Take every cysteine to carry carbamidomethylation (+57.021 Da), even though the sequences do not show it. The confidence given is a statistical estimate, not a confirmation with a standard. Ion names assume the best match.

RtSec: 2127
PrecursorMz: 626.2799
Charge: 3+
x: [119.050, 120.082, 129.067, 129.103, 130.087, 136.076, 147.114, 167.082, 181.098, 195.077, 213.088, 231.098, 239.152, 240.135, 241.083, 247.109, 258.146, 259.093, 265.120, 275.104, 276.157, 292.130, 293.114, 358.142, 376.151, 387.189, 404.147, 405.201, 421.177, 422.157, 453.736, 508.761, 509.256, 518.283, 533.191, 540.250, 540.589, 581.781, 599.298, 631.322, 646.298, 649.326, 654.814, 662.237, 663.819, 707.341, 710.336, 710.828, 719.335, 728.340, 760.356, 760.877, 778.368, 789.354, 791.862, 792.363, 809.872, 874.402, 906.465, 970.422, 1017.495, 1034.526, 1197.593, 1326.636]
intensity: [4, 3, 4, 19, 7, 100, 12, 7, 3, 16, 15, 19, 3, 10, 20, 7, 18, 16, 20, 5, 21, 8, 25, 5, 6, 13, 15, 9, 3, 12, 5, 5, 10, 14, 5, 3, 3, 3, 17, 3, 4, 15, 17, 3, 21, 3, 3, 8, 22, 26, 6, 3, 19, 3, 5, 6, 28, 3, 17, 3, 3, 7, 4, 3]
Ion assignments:
136.076 → Y immonium
809.872 → y_12++
728.340 → y_11++
293.114 → int(EY)
719.335 → y_11-H2O++
276.157 → y_2
663.819 → y_10++
241.083 → b_2-H2O
265.120 → int(EY-CO)
778.368 → y_6
129.103 → y_1-H2O
231.098 → a_2
258.146 → y_2-H2O
906.465 → y_7
654.814 → y_10-H2O++
599.298 → y_9++
259.093 → b_2
404.147 → b_3-H2O
649.326 → y_5
518.283 → y_4
387.189 → y_3-H2O
147.114 → y_1
422.157 → b_3
509.256 → y_8-NH3++
405.201 → y_3
292.130 → int(YQ)
1034.526 → y_8
130.087 → y_1-NH3
760.356 → y_6-H2O
508.761 → y_8-H2O++
275.104 → int(EY-H2O)
453.736 → y_7++
533.191 → b_4-H2O
1197.593 → y_9
540.589 → y_12+++ iso1
1326.636 → y_10
1017.495 → y_8-NH3
540.250 → y_12+++
874.402 → y_13++
631.322 → y_5-H2O
421.177 → int(EYQ)
662.237 → b_5-H2O
ID: EEYEEYQKQ[+0.9840]MIEEK, 0.99
Chemical formula: C81H121N17O32S; Theoretical neutral mass: 1875.8084 Da; Mass error: +5.0 ppm; Share of listed intensity explained: 83%; Residues the ladder does not order: none

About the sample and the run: Organism: Homo sapiens. The protease here was trypsin. MS/MS fragmentation: HCD.